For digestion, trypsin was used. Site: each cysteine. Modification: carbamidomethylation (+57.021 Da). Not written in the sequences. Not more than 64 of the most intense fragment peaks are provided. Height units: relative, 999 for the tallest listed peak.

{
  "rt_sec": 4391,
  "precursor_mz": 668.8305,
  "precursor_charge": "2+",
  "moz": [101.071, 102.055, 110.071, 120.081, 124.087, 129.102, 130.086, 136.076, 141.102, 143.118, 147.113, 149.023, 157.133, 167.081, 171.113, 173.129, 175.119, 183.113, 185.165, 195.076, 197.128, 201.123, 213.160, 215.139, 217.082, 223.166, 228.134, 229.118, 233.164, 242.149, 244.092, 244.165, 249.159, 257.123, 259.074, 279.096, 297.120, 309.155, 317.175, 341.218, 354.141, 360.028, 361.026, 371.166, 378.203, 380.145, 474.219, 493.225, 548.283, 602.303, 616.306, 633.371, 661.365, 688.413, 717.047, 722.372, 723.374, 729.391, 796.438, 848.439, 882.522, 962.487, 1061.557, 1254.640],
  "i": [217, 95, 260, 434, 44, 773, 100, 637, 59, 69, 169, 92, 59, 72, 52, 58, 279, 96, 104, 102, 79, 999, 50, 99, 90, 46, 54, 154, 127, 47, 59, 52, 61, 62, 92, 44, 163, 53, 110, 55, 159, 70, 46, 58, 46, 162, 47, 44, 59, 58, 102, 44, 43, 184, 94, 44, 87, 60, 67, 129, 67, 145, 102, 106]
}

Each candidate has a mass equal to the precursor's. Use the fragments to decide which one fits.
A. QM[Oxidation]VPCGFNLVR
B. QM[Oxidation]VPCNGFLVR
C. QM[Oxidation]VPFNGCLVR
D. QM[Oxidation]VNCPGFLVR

D, namely QM[Oxidation]VNCPGFLVR. A count of matched b and y ions gives 3 for A, 3 for B, 3 for C and 5 for D.

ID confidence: 99%
Annotated peaks: a1 = 101.071; immonium F = 120.081; y1 = 175.119; b2-NH3 = 259.074; y6 = 688.413; y7 = 848.439; y8 = 962.487; y9 = 1061.557